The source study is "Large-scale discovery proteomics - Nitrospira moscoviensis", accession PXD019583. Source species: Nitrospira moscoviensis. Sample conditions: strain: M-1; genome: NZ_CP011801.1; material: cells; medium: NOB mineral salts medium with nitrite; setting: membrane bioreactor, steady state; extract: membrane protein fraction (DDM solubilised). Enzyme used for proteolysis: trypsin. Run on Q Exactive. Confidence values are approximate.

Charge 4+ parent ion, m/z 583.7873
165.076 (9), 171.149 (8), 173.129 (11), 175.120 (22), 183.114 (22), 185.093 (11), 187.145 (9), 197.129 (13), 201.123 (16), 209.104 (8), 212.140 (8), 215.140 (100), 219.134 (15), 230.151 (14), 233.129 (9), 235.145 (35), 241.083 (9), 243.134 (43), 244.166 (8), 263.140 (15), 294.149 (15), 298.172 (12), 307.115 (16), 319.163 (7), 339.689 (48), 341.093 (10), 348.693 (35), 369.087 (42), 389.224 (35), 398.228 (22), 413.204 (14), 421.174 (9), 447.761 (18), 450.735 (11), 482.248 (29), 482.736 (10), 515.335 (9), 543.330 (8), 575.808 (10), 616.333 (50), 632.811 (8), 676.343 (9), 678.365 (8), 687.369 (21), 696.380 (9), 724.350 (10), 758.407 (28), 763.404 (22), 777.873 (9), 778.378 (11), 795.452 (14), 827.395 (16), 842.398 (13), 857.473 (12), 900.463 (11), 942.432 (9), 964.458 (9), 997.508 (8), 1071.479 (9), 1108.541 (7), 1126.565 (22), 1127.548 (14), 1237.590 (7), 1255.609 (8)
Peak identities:
294.149	y2
827.395	y6
964.458	y7
482.736	y7++
243.134	b2
230.151	y2-CH4SO
389.224	y3-H2O
763.404	y6-CH4SO
900.463	y7-CH4SO
450.735	y7-CH4SO++
215.140	a2
Suggested sequence: LEESQSRPEGALAHYQELM[+15.9949]K (prob. 60%) or other (prob. 40%)
Further peaks fit a co-eluting peptide: RTSHITVVVAAPSLDGK/3 at m/z 584.33, with y3 319.163, b4 482.248, y6 616.333, y7 687.369, b6 696.380, y8 758.407, b7 795.452, y9 857.473